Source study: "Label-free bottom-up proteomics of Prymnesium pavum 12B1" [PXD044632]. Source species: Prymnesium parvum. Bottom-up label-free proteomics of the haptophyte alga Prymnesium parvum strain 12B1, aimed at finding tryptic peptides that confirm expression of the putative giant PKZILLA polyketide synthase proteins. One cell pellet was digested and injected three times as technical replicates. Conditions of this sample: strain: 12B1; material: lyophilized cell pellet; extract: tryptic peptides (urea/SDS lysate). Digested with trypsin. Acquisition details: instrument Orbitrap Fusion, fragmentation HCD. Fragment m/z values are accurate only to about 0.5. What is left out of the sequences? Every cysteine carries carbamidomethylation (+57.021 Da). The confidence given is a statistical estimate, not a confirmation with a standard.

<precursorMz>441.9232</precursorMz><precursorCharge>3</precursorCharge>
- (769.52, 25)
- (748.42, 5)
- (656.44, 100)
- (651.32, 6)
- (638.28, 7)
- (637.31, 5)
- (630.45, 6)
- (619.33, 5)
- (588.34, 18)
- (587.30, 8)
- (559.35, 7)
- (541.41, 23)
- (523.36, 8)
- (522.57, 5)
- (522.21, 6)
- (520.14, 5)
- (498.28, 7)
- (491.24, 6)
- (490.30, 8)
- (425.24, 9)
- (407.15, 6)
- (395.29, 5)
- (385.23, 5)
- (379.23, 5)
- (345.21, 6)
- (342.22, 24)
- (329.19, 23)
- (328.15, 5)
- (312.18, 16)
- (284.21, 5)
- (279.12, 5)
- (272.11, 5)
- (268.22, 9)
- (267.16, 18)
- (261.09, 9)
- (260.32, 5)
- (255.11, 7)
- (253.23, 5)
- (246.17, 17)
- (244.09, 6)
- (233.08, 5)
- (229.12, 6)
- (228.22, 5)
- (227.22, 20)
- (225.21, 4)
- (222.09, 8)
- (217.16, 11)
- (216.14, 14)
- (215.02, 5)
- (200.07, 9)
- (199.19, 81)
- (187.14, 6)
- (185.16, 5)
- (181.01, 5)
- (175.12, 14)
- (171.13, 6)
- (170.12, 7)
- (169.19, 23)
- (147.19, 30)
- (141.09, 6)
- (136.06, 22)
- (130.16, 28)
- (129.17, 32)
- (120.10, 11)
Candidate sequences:
- TNLLDHATIVVK [almost certain]
Modifications: none; Theoretical neutral mass: 1322.7558 Da; Precursor error: -6.1 ppm; Share of listed intensity explained: 33%; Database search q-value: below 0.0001; Protein match: Acetyl-CoA carboxylase (AB1Y20_000719, A0AB34K683); Protein's organism: Prymnesium parvum; Precursor neutral mass: 1322.748 Da; Order taken from the database: T1-N2, L4-H6, T8-I9
Peak assignments:
mz,ion
129.17,y1-H2O+
147.19,y1+
199.19,b2-NH3+
216.14,b2+
246.17,y2+
312.18,b3-NH3+
329.19,b3+
345.21,y3+
490.30,b9++
498.28,y9++
541.41,y5-H2O+
559.35,y5+
630.45,y6+